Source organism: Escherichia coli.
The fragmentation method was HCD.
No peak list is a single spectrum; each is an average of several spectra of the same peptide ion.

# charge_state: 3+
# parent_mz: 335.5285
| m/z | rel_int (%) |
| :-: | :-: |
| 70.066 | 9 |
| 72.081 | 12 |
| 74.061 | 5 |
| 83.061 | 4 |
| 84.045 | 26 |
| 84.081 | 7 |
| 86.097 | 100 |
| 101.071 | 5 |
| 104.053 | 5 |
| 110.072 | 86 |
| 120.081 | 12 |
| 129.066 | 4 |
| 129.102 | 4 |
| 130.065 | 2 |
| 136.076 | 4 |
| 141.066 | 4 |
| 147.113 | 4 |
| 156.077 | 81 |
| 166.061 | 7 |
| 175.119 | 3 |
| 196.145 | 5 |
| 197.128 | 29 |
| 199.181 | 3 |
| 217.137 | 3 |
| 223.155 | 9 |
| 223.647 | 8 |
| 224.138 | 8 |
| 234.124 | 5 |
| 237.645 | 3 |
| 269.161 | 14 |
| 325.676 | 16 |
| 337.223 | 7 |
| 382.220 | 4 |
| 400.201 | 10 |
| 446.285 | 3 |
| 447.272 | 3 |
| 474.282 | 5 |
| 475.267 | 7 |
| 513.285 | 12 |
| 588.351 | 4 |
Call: QLLHLMIH
Est. probability: 99%
Modifications: none | Calculated monoisotopic mass: 1003.5637 Da | Share of listed intensity explained: 72% | Backbone bonds with an ion: 6 of 7 | Protein match: Chaperone protein HtpG (htpG, P0A6Z3) | Residues: 15-22 | Stretches of unproven order: Q1-L2
Fragment annotation: 86.10 L/I immonium, 110.07 H immonium, 156.08 y1, 84.05 Q-NH3 immonium, 325.68 y5++, 269.16 y2, 513.29 y4, 400.20 y3, 224.14 b2-H2O, 337.22 b3-H2O, 475.27 b4-NH3, 101.07 a1, 474.28 b4-H2O, 104.05 M immonium, 588.35 b5-NH3, 382.22 y6++, 237.65 b4-H2O++